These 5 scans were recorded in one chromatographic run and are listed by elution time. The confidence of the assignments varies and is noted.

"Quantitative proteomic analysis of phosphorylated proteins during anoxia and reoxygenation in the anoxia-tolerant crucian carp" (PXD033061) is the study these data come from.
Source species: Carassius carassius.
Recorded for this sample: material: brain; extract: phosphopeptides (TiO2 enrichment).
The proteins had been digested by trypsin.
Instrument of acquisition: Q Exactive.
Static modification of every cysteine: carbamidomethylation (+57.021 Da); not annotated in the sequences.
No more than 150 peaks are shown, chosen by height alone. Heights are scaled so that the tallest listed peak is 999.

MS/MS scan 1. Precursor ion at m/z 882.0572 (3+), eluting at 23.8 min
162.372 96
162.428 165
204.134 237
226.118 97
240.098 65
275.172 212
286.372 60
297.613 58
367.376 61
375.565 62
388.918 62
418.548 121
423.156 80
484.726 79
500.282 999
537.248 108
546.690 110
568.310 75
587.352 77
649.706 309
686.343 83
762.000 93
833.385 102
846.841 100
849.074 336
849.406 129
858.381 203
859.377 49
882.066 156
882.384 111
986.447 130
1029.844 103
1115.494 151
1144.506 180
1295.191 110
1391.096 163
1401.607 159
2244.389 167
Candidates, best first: {"KAADSGGVEEEAAGEQEQNDEPQAGK": "90%"}
PTMs: none | Formula: C105H166N32O48
Peak identities: [(204.134, "y(2)"), (226.118, "internal-PQ"), (275.172, "y(3)"), (484.726, "y(9)-H2O(2+)"), (500.282, "y(5)"), (537.248, "b(11)(2+)"), (686.343, "b(8)"), (858.381, "y(8)"), (859.377, "y(8) iso1"), (986.447, "y(9)"), (1115.494, "y(10)"), (1144.506, "b(12)"), (1401.607, "b(15)")]

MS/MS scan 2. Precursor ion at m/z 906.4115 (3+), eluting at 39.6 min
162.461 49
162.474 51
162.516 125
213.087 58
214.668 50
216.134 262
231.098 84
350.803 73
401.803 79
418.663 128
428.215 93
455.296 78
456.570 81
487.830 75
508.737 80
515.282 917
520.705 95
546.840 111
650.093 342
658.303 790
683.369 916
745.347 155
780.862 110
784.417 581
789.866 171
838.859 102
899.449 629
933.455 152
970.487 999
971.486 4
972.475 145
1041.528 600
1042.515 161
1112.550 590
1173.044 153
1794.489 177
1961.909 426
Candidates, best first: {"TESKPDPPPTSAS[+79.9663]TEAAADTPAPAAEK": "35%", "TESKPDPPPTS[+79.9663]ASTEAAADTPAPAAEK": "30%", "TESKPDPPPT[+79.9663]SASTEAAADTPAPAAEK": "15%", "TESKPDPPPTSAST[+79.9663]EAAADTPAPAAEK": "5%"}
The site of the modification is ambiguous.
Peak identities for the leading candidate: [(213.087, "b(2)-H2O"), (216.134, "internal-SK"), (231.098, "b(2)"), (428.215, "b(4)-H2O"), (515.282, "y(5)"), (658.303, "b(6)"), (683.369, "y(7)"), (784.417, "y(8)"), (789.866, "b(16)-H3PO4(2+)"), (838.859, "b(16)(2+)"), (899.449, "y(9)"), (970.487, "y(10)"), (971.486, "y(10) iso1"), (1041.528, "y(11)"), (1112.550, "y(12)")]

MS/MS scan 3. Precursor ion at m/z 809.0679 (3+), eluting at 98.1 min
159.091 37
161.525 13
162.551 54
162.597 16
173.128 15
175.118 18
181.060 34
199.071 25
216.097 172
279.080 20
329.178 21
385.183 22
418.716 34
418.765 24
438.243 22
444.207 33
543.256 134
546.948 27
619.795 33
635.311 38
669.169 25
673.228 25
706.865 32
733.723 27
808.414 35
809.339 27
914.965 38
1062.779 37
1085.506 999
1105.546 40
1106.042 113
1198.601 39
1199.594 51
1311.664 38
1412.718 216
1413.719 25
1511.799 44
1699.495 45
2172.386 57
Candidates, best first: {"SQWGNNVQVTLIPTHDTEVMR": "90%"}
PTMs: none | Formula: C104H165N31O34S
Peak identities: [(159.091, "W immonium"), (175.118, "y(1)"), (199.071, "b(2)-NH3"), (216.097, "b(2)"), (385.183, "internal-GNNV"), (444.207, "y(7)(2+)"), (543.256, "y(9)(2+)"), (635.311, "y(5)"), (706.865, "y(12)(2+)"), (1085.506, "y(9)"), (1105.546, "y(19)(2+)"), (1198.601, "y(10)"), (1199.594, "y(10) iso1"), (1311.664, "y(11)"), (1412.718, "y(12)"), (1413.719, "y(12) iso1"), (1511.799, "y(13)")]

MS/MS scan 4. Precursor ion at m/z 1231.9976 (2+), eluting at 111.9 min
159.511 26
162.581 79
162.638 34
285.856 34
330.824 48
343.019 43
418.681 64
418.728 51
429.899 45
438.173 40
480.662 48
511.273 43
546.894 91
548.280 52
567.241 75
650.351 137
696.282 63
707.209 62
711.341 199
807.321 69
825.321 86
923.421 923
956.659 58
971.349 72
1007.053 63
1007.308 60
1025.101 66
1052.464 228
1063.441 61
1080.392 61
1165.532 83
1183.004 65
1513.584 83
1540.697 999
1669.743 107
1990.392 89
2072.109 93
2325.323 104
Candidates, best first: {"S[+79.9663]LGPDDEEPYDLEPDYSTANR": "90%"}
PTMs: phosphorylation on S1 | Formula: C101H148N25O45P
Peak identities: [(548.280, "y(5)"), (567.241, "b(6)-H3PO4"), (696.282, "b(7)-H3PO4"), (711.341, "y(6)"), (825.321, "b(8)-H3PO4"), (923.421, "y(8)"), (1052.464, "y(9)"), (1063.441, "y(18)(2+)"), (1165.532, "y(10)"), (1183.004, "p-H3PO4(2+)"), (1540.697, "y(13)"), (1669.743, "y(14)")]

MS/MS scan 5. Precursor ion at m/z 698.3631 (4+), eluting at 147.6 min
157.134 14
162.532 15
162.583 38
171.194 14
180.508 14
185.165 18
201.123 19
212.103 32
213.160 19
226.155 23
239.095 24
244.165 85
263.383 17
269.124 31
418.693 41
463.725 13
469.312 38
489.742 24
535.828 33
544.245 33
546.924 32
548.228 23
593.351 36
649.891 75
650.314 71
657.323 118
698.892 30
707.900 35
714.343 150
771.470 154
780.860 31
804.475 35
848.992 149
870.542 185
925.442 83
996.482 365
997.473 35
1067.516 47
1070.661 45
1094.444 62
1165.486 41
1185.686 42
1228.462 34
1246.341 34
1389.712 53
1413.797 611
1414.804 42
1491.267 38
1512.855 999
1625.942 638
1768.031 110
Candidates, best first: {"T[+79.9663]PESFLGPNAALVDLDSLVSSKPKPK": "80%", "TPES[+79.9663]FLGPNAALVDLDSLVSSKPKPK": "20%"}
The site of the modification is ambiguous.
Peak identities for the leading candidate: [(185.165, "internal-LV-CO"), (201.123, "internal-SL"), (212.103, "internal-PN"), (213.160, "internal-LV"), (226.155, "y(2)-H2O"), (244.165, "y(2)"), (269.124, "internal-GPN"), (469.312, "y(4)"), (535.828, "y(10)(2+)"), (544.245, "b(5)-H3PO4"), (593.351, "y(11)(2+)"), (649.891, "y(12)(2+)"), (657.323, "b(6)-H3PO4"), (714.343, "b(7)-H3PO4"), (771.470, "y(7)"), (804.475, "y(15)-H2O(2+)"), (848.992, "y(16)(2+)"), (870.542, "y(8)"), (925.442, "b(9)-H3PO4"), (996.482, "b(10)-H3PO4"), (1067.516, "b(11)-H3PO4"), (1070.661, "y(10)"), (1094.444, "b(10)"), (1165.486, "b(11)"), (1185.686, "y(11)"), (1413.797, "y(13)"), (1414.804, "y(13) iso1"), (1512.855, "y(14)"), (1625.942, "y(15)"), (1768.031, "y(17)")]